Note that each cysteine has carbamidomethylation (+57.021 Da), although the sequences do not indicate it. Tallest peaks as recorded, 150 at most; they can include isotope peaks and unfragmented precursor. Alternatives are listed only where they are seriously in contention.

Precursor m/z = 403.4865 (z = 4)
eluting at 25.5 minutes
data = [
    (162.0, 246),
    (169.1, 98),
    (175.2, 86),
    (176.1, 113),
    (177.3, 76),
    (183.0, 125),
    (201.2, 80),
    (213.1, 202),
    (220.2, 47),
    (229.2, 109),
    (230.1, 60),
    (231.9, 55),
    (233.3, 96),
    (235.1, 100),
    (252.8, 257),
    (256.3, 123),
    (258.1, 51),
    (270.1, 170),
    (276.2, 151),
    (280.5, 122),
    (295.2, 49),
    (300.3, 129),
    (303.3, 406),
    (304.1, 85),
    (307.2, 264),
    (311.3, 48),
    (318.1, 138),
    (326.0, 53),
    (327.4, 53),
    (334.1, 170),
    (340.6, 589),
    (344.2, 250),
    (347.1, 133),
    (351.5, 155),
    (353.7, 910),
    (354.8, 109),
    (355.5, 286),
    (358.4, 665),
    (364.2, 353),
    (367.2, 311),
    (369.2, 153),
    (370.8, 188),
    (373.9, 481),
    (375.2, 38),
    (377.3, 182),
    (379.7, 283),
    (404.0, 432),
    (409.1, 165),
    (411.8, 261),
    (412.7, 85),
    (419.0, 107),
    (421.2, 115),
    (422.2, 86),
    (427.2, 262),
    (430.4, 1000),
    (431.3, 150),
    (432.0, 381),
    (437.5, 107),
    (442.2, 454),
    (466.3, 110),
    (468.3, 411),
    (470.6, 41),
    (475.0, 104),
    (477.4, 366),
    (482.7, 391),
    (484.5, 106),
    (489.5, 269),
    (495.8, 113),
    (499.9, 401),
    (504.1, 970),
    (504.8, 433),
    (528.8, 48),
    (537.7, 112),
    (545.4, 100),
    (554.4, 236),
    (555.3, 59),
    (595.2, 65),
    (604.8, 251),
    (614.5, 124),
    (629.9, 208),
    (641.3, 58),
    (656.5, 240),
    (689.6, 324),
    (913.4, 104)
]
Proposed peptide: IRPHTFTGLSGLRR, firm, 99%
Modifications: none
Calculated mass: 1609.9165 Da
Backbone bonds with an ion: 9 of 13
Protein match: Insulin-like growth factor-binding protein complex acid labile subunit (IGFALS, P35858)
Labelled peaks: 175.2 = y1 | 252.8 = b4++ | 270.1 = b2 | 303.3 = b5++ | 367.2 = b3 | 379.7 = y7++ | 427.2 = b7++ or y3-NH3 | 430.4 = y8++ | 499.9 = y13+++ | 504.1 = y9++ or b4 | 554.4 = y10++ | 641.3 = b12++

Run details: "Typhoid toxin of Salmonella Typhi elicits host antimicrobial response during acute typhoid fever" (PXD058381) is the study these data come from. Taxon: Homo sapiens. The digest was prepared with trypsin. The instrument was LTQ Orbitrap Elite, and the fragmentation method was CID. Fragments were measured at unit resolution, so match them within 0.5 m/z.